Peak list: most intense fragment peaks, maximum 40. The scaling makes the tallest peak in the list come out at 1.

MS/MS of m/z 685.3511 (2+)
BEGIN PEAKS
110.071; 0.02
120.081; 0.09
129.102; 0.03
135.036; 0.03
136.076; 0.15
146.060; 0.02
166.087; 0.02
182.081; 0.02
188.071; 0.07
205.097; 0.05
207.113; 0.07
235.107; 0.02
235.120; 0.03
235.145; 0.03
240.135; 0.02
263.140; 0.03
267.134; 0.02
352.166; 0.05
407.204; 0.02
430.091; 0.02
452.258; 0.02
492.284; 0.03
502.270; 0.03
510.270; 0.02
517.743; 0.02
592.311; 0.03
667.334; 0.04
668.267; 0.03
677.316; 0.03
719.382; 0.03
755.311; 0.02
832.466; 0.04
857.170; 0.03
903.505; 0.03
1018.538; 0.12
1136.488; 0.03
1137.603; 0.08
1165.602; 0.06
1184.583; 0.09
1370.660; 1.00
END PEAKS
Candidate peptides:
- YSRPSKLADFW - 99%
Elemental formula: C65H92N16O17; Error: +3.7 ppm; Matched intensity: 29%; Bond coverage: 6 of 10; Source protein: Transport and Golgi organization protein 2 homolog (TANGO2, Q6ICL3); Species: Homo sapiens; Precursor neutral mass: 1368.688 Da
Peak identities:
136.076 → imm Y
1018.538 → b9
120.081 → imm F
1137.603 → a10
1165.602 → b10
352.166 → y2
205.097 → y1
832.466 → b7
903.505 → b8
719.382 → b6
452.258 → b8^2+
407.204 → b3

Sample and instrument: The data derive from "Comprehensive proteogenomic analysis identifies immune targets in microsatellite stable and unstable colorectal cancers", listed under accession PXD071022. Species sampled: Homo sapiens. Conditions of this sample: material: primary tumor tissue (colon); clinical group: colorectal adenocarcinoma; extract: HLA class I peptides (W6/32 immunoprecipitation). Keep in mind that nobody digested this sample with a protease before measuring it. Instrument used: Orbitrap Ascend.